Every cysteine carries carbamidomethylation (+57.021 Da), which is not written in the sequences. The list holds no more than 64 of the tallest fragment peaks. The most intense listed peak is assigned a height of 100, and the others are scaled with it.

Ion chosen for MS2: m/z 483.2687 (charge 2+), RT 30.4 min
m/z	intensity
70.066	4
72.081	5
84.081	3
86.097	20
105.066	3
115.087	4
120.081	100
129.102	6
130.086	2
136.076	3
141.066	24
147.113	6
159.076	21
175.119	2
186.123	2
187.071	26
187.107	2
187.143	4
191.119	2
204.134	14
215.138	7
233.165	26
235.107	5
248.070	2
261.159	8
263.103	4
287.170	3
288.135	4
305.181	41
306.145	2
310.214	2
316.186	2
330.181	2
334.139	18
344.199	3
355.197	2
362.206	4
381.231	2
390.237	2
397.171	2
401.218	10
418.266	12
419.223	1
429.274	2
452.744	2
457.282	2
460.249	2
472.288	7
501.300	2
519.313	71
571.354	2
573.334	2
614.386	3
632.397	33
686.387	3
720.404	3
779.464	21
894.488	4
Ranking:
1. ADFITITGK | high
Calculated monoisotopic mass: 964.5229 Da; Organism: Nezara viridula; Residues whose order the peaks leave open: none
Fragment ions: imm(F) at 120.08 | y5 at 519.31 | y3 at 305.18 | y6 at 632.40 | internal FI-CO at 233.17 | b2 at 187.07 | a2 at 159.08 | y7 at 779.46 | imm(L/I) at 86.10 | b3 at 334.14 | y2 at 204.13 | y4 at 418.27 | internal FI at 261.16 | internal IT at 215.14 | y1-H2O at 129.10 | y1 at 147.11 | internal DF-CO at 235.11 | y8 at 894.49 | internal IT-CO at 187.14 | internal DF at 263.10 | internal FIT at 362.21 | imm(K-NH3) at 84.08 | y3-H2O at 287.17 | internal FIT-H2O at 344.20 | y6-H2O at 614.39 | y5-H2O at 501.30 | internal TIT at 316.19 | y7-H2O++ at 381.23 | y2-NH3 at 187.11 | y2-H2O at 186.12 | internal ITIT at 429.27 | y1-NH3 at 130.09 | a3 at 306.15 | y7++ at 390.24

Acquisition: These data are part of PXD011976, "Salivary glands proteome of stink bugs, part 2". Organism(s): Nezara viridula. Experimental condition: material: salivary glands; sex and stage: mature female; extract: soluble protein extract, trypsin digest. The protein sample was treated with trypsin for digestion. Spectrometer: Q Exactive Plus.